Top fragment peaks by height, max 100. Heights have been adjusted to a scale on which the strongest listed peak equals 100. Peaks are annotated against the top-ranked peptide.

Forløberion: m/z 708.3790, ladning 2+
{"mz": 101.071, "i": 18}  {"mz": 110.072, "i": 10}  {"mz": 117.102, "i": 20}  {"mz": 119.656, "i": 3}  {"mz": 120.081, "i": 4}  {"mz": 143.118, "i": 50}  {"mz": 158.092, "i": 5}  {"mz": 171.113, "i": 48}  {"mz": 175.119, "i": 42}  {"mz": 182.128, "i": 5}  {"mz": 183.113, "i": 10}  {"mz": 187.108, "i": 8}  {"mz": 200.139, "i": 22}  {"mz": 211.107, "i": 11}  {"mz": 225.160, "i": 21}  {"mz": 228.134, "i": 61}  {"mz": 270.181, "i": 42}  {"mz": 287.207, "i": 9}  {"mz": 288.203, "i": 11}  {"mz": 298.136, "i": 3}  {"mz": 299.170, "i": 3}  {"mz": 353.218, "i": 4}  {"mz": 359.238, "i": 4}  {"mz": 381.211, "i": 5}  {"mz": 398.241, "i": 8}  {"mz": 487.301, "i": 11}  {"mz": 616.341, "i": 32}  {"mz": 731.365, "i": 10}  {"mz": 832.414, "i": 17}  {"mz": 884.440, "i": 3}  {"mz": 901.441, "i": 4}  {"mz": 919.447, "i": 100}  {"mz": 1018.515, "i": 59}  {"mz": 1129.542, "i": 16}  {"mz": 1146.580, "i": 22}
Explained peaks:
m/z 143.118: a2
m/z 158.092: y1-NH3
m/z 171.113: b2
m/z 175.119: y1
m/z 187.108: int VS
m/z 200.139: a3
m/z 228.134: b3
m/z 299.170: b4
m/z 398.241: b5
m/z 1018.515: y10
Best match: VAGAVSEAVAAVSER (confidence 0.90)
Calculated mass: 1414.7416 Da; Mass error: +1.3 ppm; Cleavages seen: 5 of 14; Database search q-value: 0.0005; Protein: FAD-dependent urate hydroxylase HpyO/Asp monooxygenase CreE-like FAD/NAD(P)-binding domain-containing protein (RSA3_00365, A0A147FCT6); Neutral mass: 1414.743 Da; Residues the ladder does not order: V1-A2, S6-E14

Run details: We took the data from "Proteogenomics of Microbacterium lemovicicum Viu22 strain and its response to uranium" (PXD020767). This sample is of Microbacterium sp. LEw-1055 origin. Conditions of this sample: strain: Viu22. Digest: trypsin. For these measurements the instrument was Q Exactive HF.